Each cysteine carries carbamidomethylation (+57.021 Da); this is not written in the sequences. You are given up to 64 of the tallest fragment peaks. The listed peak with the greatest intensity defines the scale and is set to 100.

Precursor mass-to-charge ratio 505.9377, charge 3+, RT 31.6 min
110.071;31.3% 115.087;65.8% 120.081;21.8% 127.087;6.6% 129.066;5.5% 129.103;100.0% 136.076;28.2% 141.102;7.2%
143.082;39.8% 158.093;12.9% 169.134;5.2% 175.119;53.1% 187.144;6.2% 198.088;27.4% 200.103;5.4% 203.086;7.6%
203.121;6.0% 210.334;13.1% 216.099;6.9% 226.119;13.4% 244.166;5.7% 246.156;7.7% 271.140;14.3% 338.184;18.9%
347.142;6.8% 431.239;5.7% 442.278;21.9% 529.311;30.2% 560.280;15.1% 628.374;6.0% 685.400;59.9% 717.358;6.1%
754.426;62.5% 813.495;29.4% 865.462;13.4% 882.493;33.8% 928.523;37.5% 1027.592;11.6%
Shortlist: {"AAGSAMVDKGVSPVAR": "99%"}
Calculated monoisotopic mass: 1514.7875 Da
Precursor error: +2.5 ppm
Protein: UDP-galactose transporter family protein (BN1205_057930, B9QJ78)
Protein positions: 2-17
Measured neutral mass: 1514.791 Da
Fragment assignments:
110.071;31.3%(n/a) 115.087;65.8%(a2) 120.081;21.8%(n/a) 127.087;6.6%(n/a) 129.066;5.5%(internal AG) 129.103;100.0%(n/a) 136.076;28.2%(n/a) 141.102;7.2%(n/a)
143.082;39.8%(b2) 158.093;12.9%(y1-NH3) 169.134;5.2%(n/a) 175.119;53.1%(y1) 187.144;6.2%(n/a) 198.088;27.4%(internal AGS-H2O) 200.103;5.4%(b3) 203.086;7.6%(internal AM)
203.121;6.0%(n/a) 210.334;13.1%(n/a) 216.099;6.9%(internal AGS) 226.119;13.4%(n/a) 244.166;5.7%(n/a) 246.156;7.7%(y2) 271.140;14.3%(n/a) 338.184;18.9%(n/a)
347.142;6.8%(internal GSAM) 431.239;5.7%(n/a) 442.278;21.9%(y4) 529.311;30.2%(y5) 560.280;15.1%(n/a) 628.374;6.0%(y6) 685.400;59.9%(y7) 717.358;6.1%(n/a)
754.426;62.5%(n/a) 813.495;29.4%(y8) 865.462;13.4%(n/a) 882.493;33.8%(n/a) 928.523;37.5%(y9) 1027.592;11.6%(y10)

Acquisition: organism=Toxoplasma gondii RH. Conditions of this sample: strain: RH; material: tachyzoites (purified from human foreskin fibroblasts); treatment: biotin 160 µM; time: 18 h; medium: D10 medium on human foreskin fibroblasts; extract: streptavidin pull-down of biotinylated proteins, on-bead trypsin digest. Proteins were subjected to digestion with trypsin. Acquired on Q Exactive.